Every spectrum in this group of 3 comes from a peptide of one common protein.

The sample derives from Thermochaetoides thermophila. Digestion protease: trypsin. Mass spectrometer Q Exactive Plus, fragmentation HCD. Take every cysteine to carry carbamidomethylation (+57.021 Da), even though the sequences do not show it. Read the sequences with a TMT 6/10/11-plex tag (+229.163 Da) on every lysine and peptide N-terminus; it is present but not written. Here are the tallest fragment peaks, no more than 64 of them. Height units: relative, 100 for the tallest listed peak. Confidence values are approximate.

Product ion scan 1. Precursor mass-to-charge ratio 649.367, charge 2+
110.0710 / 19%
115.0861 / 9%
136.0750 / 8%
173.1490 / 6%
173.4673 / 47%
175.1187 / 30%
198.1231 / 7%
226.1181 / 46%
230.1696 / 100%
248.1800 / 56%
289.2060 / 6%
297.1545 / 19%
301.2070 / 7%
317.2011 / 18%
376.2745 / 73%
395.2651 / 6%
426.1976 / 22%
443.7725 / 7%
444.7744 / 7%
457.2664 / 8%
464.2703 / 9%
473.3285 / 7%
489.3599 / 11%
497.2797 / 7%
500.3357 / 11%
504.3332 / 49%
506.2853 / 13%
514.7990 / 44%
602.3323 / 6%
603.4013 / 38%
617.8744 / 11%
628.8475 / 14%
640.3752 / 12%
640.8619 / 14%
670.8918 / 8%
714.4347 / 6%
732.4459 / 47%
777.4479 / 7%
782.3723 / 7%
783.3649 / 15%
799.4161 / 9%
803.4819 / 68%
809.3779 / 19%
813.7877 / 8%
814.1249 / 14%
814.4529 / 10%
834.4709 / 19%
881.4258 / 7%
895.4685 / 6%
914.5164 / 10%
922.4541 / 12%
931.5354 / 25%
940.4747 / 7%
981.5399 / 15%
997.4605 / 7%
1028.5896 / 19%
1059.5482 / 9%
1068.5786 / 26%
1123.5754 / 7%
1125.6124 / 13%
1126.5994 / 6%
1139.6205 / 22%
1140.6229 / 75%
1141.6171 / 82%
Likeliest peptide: SFGQCIK (0.99)
Annotated peaks: y1 at 376.27; y2 at 489.36; y4 at 777.45; y5 at 834.47; y6 at 981.54; b1 at 317.20; b2 at 464.27; b5 at 809.38; b6 at 922.45; a1 at 289.21; parent-NH3^2 at 640.86; tag ion at 230.17

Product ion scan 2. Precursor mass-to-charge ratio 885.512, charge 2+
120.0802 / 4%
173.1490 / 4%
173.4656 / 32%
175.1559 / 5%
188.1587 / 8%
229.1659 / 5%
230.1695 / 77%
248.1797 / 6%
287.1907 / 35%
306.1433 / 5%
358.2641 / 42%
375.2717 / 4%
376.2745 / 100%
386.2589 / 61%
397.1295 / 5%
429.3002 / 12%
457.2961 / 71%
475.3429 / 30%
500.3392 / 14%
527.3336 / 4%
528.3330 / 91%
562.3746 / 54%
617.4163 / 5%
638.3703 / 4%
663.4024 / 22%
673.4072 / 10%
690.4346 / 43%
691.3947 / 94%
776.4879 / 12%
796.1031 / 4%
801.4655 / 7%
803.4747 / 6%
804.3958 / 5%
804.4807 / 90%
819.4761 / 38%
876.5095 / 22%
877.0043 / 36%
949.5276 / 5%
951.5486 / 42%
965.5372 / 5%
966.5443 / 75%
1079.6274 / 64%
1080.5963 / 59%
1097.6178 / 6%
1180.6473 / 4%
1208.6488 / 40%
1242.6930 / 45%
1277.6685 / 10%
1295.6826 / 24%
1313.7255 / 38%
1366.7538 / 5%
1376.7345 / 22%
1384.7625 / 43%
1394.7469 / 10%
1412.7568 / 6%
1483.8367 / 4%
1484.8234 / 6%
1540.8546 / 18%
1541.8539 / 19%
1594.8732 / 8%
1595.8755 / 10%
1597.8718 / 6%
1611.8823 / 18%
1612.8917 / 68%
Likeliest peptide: GVAAYLFEQSVK (0.99)
Annotated peaks: y1 at 376.27; y2 at 475.34; y3 at 562.37; y4 at 690.43; y5 at 819.48; y6 at 966.54; y7 at 1079.63; y8 at 1242.69; y9 at 1313.73; y10 at 1384.76; y11 at 1483.84; b1 at 287.19; b2 at 386.26; b3 at 457.30; b4 at 528.33; b5 at 691.39; b6 at 804.48; b7 at 951.55; b8 at 1080.60; b9 at 1208.65; b10 at 1295.68; b11 at 1394.75; y4-NH3 at 673.41; y5-H2O at 801.47; y10-H2O at 1366.75; b10-H2O at 1277.67; b11-H2O at 1376.73; a2 at 358.26; a3 at 429.30; a4 at 500.34; a5 at 663.40; a6 at 776.49; a9 at 1180.65; parent-H2O^2 at 876.51; parent-NH3^2 at 877.00; int. AAY at 306.14; F immonium at 120.08; tag ion at 230.17

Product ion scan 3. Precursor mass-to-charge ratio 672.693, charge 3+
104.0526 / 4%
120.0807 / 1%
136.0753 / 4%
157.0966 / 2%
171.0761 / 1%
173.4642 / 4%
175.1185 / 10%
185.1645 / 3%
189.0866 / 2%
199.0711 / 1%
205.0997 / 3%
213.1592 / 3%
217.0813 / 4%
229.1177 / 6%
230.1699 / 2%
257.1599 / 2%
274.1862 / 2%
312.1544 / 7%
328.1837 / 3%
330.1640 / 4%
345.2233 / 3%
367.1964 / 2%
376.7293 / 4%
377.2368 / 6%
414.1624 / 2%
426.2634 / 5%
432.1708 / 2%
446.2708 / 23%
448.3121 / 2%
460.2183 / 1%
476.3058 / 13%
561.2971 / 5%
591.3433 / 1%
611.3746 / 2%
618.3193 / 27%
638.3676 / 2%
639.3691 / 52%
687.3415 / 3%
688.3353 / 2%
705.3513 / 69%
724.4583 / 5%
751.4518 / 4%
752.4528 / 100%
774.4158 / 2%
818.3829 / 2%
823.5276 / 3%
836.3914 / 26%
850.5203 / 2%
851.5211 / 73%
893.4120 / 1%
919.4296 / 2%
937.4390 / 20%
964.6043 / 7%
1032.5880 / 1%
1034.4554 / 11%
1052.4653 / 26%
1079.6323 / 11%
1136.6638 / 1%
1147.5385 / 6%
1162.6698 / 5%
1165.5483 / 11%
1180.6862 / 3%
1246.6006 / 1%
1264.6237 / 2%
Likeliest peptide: FVYLVLDTMSGDTAVR (0.99)
Annotated peaks: y1 at 175.12; y2 at 274.19; y3 at 345.22; y4 at 446.27; y5 at 561.30; y6 at 618.32; y7 at 705.35; y8 at 836.39; y9 at 937.44; y10 at 1052.47; y11 at 1165.55; y12 at 1264.62; b1 at 377.24; b2 at 476.31; b3 at 639.37; b4 at 752.45; b5 at 851.52; b6 at 964.60; b7 at 1079.63; b8 at 1180.69; y2-NH3 at 257.16; y7-H2O at 687.34; y8-H2O at 818.38; y9-H2O at 919.43; y9-H2O^2 at 460.22; y10-H2O at 1034.46; y11-H2O at 1147.54; y12-H2O at 1246.60; b8-H2O at 1162.67; a2 at 448.31; a3 at 611.37; a4 at 724.46; a5 at 823.53; int. LV-CO at 185.16; int. DT-CO at 189.09; int. DT-H2O at 199.07; int. LV at 213.16; int. DT at 217.08; int. LD at 229.12; int. LDT-H2O at 312.15; int. VLD at 328.18; int. LDT at 330.16; M immonium at 104.05; F immonium at 120.08; Y immonium at 136.08; tag ion at 230.17

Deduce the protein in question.
Neutral ceramidase (CTHT_0041230, G0SA72, Chaetomium thermophilum).

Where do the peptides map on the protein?
FVYLVLDTMSGDTAVR (113-128), GVAAYLFEQSVK (283-294), SFGQCIK (630-636).

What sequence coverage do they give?
35 out of 751 residues (5%).